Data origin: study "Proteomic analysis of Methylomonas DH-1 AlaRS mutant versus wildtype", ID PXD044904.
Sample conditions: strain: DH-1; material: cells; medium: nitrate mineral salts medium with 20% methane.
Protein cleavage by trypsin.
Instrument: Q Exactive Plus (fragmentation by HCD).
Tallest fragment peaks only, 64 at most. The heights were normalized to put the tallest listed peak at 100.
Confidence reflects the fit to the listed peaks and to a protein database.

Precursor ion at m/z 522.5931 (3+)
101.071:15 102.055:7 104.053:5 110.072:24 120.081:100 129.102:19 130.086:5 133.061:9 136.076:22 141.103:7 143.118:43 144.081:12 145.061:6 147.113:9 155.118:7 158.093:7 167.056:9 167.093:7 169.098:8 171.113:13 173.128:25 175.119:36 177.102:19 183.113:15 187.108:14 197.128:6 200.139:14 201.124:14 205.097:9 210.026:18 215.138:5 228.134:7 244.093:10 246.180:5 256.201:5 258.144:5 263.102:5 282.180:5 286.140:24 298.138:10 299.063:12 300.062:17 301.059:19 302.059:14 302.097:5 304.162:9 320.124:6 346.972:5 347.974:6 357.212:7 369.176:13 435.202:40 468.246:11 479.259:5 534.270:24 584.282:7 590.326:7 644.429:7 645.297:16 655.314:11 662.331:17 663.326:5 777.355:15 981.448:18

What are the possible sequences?
VADVTVGFDQVMER (confidence 0.99)

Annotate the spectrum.
- 175.119: y1
- 304.162: y2
- 435.202: y3
- 534.270: y4
- 662.331: y5
- 777.355: y6
- 981.448: y8
- 171.113: b2
- 286.140: b3
- 158.093: y1-NH3
- 645.297: y5-NH3
- 468.246: b5-H2O
- 143.118: a2
- 258.144: a3
- 173.128: int(VT-CO)
- 177.102: int(GF-CO)
- 183.113: int(VT-H2O)
- 200.139: int(QV-CO)
- 201.124: int(VT)
- 205.097: int(GF)
- 228.134: int(QV)
- 244.093: int(DQ)
- 263.102: int(FD)
- 320.124: int(GFD)
- 357.212: int(VTVG)
- 101.071: imm Q
- 102.055: imm E
- 104.053: imm M
- 120.081: imm F

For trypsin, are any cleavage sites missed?
Missed sites: 0.

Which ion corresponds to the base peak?
For m/z 120.081, the assignment is imm F: the immonium ion of phenylalanine.

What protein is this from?
Trigger factor (tig, A0AA91DD60, Methylomonas koyamae), residues 417 to 430.

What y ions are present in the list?
y1, y2, y3, y4, y5, y6 and y8.